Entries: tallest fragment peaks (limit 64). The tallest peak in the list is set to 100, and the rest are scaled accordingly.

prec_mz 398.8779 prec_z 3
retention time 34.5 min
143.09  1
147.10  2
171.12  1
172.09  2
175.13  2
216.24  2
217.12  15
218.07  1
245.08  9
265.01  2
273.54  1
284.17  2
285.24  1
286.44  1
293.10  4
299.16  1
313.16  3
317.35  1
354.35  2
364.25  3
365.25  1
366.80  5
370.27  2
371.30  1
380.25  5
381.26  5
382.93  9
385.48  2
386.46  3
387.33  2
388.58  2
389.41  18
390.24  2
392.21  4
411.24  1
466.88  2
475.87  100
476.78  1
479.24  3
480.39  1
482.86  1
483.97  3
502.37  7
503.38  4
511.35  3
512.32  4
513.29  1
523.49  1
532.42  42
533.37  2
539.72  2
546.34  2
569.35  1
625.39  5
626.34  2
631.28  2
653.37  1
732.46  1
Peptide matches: {"MLFAGEDGVKK": "99%"}
Modified residues: none
Precursor mass error: +0.4 ppm
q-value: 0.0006
From protein: ATPase components of ABC transporters with duplicated ATPase domains (SAMN02745229_00952, A0A1M5W8L7)
Residues: 424-434
What each peak is:
475.87 y9^2
532.42 y10^2
217.12 a2
245.08 b2
382.93 b7^2
366.80 y7^2
392.21 b3
364.25 a3

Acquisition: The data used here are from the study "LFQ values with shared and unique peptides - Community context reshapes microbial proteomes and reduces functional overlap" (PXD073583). Synthetic consortia of gut-derived bacteria were grown as single cultures, pairwise cultures and four-member communities in YCFA medium with wheat straw fiber or fructose as the carbon source. Proteomes of cell pellets and supernatants were profiled to test how community partners, versus carbon source, shape each species' protein abundance and functional overlap. The sample: medium: YCFA medium. Enzymatic digestion was performed using trypsin. Fragmentation | CID. Expect fragment mass errors of up to 0.5 m/z.